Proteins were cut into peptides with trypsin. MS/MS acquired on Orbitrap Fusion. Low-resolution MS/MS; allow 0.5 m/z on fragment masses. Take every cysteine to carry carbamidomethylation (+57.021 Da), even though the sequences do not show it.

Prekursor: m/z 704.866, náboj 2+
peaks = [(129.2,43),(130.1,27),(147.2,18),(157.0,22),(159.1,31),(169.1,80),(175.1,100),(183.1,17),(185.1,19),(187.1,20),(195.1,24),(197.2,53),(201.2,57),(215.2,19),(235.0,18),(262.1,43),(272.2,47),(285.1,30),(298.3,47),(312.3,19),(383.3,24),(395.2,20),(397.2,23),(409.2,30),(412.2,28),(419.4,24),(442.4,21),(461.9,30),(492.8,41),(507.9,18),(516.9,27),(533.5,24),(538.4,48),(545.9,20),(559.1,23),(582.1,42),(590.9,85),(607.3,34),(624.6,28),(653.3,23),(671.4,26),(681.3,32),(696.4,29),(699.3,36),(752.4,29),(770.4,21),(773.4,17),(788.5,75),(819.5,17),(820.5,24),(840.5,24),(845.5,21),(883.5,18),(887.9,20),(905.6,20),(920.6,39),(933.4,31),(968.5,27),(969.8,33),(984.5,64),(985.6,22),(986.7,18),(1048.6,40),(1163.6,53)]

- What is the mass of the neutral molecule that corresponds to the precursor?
  The neutral mass is 1407.717 Da, from (m/z − 1.00728) × 2.

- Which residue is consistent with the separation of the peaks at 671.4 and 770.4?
  The difference is 99.0, which corresponds to valine (V), residue mass 99.1.

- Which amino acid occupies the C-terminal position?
  R, arginine.

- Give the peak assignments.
  y1 +R	175.1
y2 +P	272.2
y3 +H	409.2
y5 +M[+15.9949]D	671.4
y6 +V	770.4
y7 +L	883.5
y7++	442.4
y8 +T	984.5
y8++	492.8
y10++ +PV	590.9
y1-H2O	157.0
y5-H2O	653.3
y6-H2O	752.4
a2	201.2
a3	298.3
a4	397.2
y8 M+1	985.6

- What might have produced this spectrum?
  1. DIPVTLVM[+15.9949]DHPR [99%]

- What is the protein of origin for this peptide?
  Polyketide synthase (pks, Q3L885), residues 1516 to 1527.

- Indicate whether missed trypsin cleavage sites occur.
  None present.

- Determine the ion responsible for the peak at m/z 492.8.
  The ion at m/z 492.8 is y8++, corresponding to the last 8 residues (TLVMDHPR), charge 2+.